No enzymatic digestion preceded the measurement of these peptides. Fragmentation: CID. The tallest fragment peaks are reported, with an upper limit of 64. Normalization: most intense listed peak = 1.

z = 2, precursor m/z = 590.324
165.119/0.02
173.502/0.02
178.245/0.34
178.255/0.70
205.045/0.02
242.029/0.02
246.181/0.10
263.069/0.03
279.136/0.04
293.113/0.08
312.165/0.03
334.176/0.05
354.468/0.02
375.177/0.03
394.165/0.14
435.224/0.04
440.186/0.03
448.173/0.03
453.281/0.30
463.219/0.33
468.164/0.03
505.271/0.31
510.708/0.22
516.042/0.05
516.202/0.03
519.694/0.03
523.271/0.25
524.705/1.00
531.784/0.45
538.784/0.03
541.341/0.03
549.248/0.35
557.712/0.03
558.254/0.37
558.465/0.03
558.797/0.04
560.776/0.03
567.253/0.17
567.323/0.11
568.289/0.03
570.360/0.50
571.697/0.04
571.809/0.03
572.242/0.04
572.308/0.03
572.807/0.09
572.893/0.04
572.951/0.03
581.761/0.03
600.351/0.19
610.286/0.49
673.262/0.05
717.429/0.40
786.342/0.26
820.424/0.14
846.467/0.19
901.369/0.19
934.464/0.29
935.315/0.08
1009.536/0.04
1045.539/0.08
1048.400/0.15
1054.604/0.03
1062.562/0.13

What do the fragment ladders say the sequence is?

For precursor m/z 590.324 and charge 2+: neutral mass 1178.633 Da.

The y ions, taken from the C-terminus, build up from water plus a proton (19.018):
y2 246.181: +227.163 = a gap that could be K + V
y(n) 570.360: +324.179 = a gap, left open
y(n) 717.429: +147.069 = F
y(n) 846.467: +129.038 = E
y(n) 1009.536: +163.069 = Y
Subtracting the last y ion from MH+: 170.10 = a gap that could be A + V, or G + L/I

The b-ion series, read from the N-terminus, with a start of 1.007 (one proton):
b(n) 334.176: +333.169 = a gap, left open
b(n) 463.219: +129.043 = E
b(n) 610.286: +147.067 = F
b(n) 820.424: +210.138 = a gap that could be L/I + P
b(n) 934.464: +114.040 = N
b(n) 1062.562: +128.098 = K
Difference between MH+ less water and the last b ion: 99.07 = V

Combined: [170.10 Da]YEF[210.138 Da]NKV. These steps give only the mass of each gap.

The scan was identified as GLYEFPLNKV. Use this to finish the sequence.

The gap of 170.10 is GL, calculated 170.106.
The gap of 210.138 is PL, calculated 210.137.
Calculated mass 1178.634 Da; observed 1178.633 Da.

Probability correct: 99%
Fragment ions:
y2	246.18
y5	570.36
y6	717.43
y7	846.47
y8	1009.54
y8^2	505.27
b3	334.18
b4	463.22
b5	610.29
b7	820.42
b8	934.46
b9	1062.56
b9^2	531.78
b9-NH3	1045.54
b9-NH3^2	523.27
a4	435.22
internal PLNK	453.28